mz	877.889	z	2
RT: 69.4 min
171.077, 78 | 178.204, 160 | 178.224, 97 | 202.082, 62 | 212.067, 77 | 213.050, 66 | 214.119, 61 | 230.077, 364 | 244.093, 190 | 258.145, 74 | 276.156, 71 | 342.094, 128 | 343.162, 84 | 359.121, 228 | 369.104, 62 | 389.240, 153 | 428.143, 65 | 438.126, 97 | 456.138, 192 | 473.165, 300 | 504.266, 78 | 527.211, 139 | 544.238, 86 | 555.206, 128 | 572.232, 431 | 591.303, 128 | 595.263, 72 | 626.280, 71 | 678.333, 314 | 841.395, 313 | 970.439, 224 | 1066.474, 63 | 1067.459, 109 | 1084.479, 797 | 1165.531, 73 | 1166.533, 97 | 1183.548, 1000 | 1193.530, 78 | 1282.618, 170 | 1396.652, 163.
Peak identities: 276.16 = y2+; 389.24 = y3+; 504.27 = y4+; 591.30 = y5+; 678.33 = y6+; 841.40 = y7+; 970.44 = y8+; 1084.48 = y9+; 1183.55 = y10+; 1282.62 = y11+; 1396.65 = y12+; 230.08 = b2+; 359.12 = b3+; 473.17 = b4+; 572.23 = b5+; 258.15 = y2-H2O+; 1066.47 = y9-H2O+; 1067.46 = y9-NH3+; 1165.53 = y10-H2O+; 1166.53 = y10-NH3+; 212.07 = b2-H2O+; 213.05 = b2-NH3+; 342.09 = b3-NH3+; 456.14 = b4-NH3+; 555.21 = b5-NH3+; 202.08 = a2+; 544.24 = a5+; 214.12 = NV internal; 244.09 = NE internal; 343.16 = ENV internal
Top hit: DNENVVNEYSSDLEK
Est. probability: 0.99
Mods: none
Formula: C72H111N19O32
Matched intensity: 87%
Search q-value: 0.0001

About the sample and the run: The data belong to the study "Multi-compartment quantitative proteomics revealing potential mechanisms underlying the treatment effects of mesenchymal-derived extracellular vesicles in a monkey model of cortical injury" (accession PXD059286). Taxon: Macaca mulatta. Aged female rhesus monkeys received a cortical injury to the hand area of primary motor cortex and were given intravenous vehicle (PBS) or mesenchymal stromal cell-derived extracellular vesicles; brain tissue, CSF and plasma proteomes were profiled over time. These runs are depleted plasma collected 14 days after injury, before the second infusion, from six monkeys. Recorded for this sample: material: depleted plasma; health: cortical injury of primary motor cortex; time: 14 days after injury (before second infusion). The peptides result from digestion with trypsin. MS2 spectra: HCD, acquired on Orbitrap Fusion Lumos.